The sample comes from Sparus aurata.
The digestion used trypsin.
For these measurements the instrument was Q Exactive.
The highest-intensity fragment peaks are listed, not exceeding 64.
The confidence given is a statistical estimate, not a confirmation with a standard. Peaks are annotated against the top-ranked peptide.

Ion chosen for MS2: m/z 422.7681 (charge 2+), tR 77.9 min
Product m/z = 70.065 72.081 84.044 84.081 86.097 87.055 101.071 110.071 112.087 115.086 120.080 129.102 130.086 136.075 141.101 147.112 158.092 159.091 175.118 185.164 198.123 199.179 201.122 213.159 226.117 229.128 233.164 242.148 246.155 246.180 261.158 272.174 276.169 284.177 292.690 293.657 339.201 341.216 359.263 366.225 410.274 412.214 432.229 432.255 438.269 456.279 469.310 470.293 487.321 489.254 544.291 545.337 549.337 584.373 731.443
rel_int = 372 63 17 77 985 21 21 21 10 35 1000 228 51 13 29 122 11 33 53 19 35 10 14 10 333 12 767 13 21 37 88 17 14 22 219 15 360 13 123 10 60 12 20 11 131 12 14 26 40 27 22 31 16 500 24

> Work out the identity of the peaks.
y1+: 147.112
y2+: 246.180
y3+: 359.263
y4+: 487.321
y5+: 584.373
y5++: 292.690
y6+: 731.443
y6++: 366.225
b2+: 261.158
y1-H2O+: 129.102
y1-NH3+: 130.086
y4-H2O+: 469.310
y4-NH3+: 470.293
y5-NH3++: 284.177
a2+: 233.164
int LV-CO: 185.164
int PQ-CO: 198.123
int LV: 213.159
int PQ: 226.117
int QL: 242.148
int PQL: 339.201
int QLV: 341.216
int PQLV: 438.269
P immonium: 70.065
V immonium: 72.081
Q-NH3 immonium: 84.044
K-NH3 immonium: 84.081
L/I immonium: 86.097
Q immonium: 101.071
F immonium: 120.080

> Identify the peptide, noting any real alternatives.
LFPQLVK
Confidence in the match: firm, 99%
Could also be: nothing close

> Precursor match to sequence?
The m/z should be 422.7682 in theory, so the error is -0.2 ppm.

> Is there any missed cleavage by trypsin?
None were missed.